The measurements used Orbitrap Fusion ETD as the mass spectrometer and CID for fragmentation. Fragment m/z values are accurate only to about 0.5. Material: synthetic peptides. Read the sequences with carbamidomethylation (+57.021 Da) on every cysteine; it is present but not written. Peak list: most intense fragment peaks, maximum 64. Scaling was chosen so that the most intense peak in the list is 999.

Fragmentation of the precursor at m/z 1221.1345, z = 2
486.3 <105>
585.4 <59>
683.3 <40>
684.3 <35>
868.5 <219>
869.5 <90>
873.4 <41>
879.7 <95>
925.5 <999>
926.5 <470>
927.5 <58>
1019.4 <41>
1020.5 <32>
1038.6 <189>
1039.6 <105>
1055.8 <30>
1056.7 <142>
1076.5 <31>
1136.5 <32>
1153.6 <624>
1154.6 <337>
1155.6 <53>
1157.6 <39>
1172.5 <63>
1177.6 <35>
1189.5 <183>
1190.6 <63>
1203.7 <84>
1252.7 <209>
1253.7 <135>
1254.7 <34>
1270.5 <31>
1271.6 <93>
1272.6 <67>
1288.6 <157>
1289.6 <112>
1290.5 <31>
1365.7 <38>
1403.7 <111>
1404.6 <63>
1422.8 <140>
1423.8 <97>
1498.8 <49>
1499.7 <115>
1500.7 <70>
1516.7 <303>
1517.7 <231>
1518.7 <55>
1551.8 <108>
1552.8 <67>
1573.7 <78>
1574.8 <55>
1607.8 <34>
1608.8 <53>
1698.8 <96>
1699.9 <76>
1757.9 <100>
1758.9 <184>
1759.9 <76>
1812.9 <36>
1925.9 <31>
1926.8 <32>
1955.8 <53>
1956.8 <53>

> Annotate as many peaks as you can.
486.3: y4; 585.4: y5 +V; 868.5: y7 +PW; 925.5: y8 +G; 1038.6: y9 +I; 1153.6: y10 +D; 1252.7: y11 +V; 1365.7: y12 +L; 683.3: y12 2+; 1422.8: y13 +G; 1551.8: y14 +E; 1698.8: y15 +M[Oxidation]; 1925.9: y17 +NL; 1019.4: b9; 1076.5: b10 +G; 1189.5: b11 +L; 1288.6: b12 +V; 1403.7: b13 +D; 1516.7: b14 +I; 1573.7: b15 +G; 1955.8: b18 +PWV; 1136.5: y10-NH3; 873.4: b8-NH3; 1172.5: b11-NH3; 1270.5: b12-H2O; 1271.6: b12-NH3; 1498.8: b14-H2O; 1499.7: b14-NH3; 869.5: y7 isotope; 926.5: y8 isotope; 1020.5: b9 isotope; 1039.6: y9 isotope; 1154.6: y10 isotope; 1190.6: b11 isotope; 1253.7: y11 isotope; 1272.6: b12-NH3 isotope; 1289.6: b12 isotope; 1404.6: b13 isotope; 1423.8: y13 isotope; 1500.7: b14-NH3 isotope; 1517.7: b14 isotope; 1552.8: y14 isotope; 1574.8: b15 isotope; 1699.9: y15 isotope; 1926.8: y17 isotope; 1956.8: b18 isotope

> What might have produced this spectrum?
MLEAANLM[Oxidation]EGLVDIGPWVTLPR
Certainty: very strong
Other candidates: none

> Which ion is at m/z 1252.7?
That's y11 at m/z 1252.7, in other words the last 11 residues (VDIGPWVTLPR), charge 1+.

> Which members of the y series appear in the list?
y4, y5, y7, y8, y9, y10, y11, y12, y13, y14, y15 and y17.

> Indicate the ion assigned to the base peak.
m/z 925.5, ion y8, the last 8 residues (GPWVTLPR), charge 1+.